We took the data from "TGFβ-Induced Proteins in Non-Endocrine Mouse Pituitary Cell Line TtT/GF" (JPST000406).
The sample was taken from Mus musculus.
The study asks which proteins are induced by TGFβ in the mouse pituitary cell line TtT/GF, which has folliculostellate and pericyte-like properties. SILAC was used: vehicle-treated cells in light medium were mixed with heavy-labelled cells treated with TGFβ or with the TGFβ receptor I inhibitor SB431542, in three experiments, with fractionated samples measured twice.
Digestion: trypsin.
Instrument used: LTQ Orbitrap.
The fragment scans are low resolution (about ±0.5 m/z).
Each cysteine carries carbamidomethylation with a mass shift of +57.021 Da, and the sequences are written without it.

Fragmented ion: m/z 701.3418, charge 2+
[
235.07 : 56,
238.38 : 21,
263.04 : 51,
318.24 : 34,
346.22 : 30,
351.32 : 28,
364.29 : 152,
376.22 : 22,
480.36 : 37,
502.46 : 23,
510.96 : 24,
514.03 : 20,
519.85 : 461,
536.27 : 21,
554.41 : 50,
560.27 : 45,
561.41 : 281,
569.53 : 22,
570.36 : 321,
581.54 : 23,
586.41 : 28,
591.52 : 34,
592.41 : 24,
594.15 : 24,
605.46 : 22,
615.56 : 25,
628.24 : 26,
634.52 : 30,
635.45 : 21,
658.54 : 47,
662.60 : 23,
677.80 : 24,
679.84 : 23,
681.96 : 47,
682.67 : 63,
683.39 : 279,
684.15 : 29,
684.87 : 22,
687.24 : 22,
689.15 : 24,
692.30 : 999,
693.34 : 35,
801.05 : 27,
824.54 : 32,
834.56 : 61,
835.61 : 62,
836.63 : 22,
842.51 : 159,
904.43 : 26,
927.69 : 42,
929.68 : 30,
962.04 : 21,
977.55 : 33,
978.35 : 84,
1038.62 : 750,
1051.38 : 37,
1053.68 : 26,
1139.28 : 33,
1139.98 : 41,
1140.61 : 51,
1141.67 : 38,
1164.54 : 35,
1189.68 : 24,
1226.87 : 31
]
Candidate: DFTPVCTTELGR[Label:13C(6)] - 0.99
Mods: a heavy SILAC label on R12; Molecular formula: C53[13C]6H94N16O21S; Calculated monoisotopic mass: 1400.6701 Da; Precursor mass error: -0.8 ppm; Share of listed intensity explained: 67%; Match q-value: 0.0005; Observed mass: 1400.669 Da; Residues whose order the peaks leave open: D1-F2, P4-V5, C6-T7, G11-R12
Identified fragments:
| m/z | ion |
|---|---|
| 235.07 | a2 |
| 238.38 | y2 |
| 263.04 | b2 |
| 346.22 | b3-H2O |
| 351.32 | y3 |
| 364.29 | b3 |
| 480.36 | y4 |
| 519.85 | y9++ |
| 560.27 | b5 |
| 561.41 | y10-H2O++ |
| 570.36 | y10++ |
| 581.54 | y5 |
| 692.30 | parent-H2O++ |
| 824.54 | y7-H2O |
| 842.51 | y7 |
| 904.43 | b8-H2O |
| 1038.62 | y9 |
| 1051.38 | b9 |
| 1164.54 | b10 |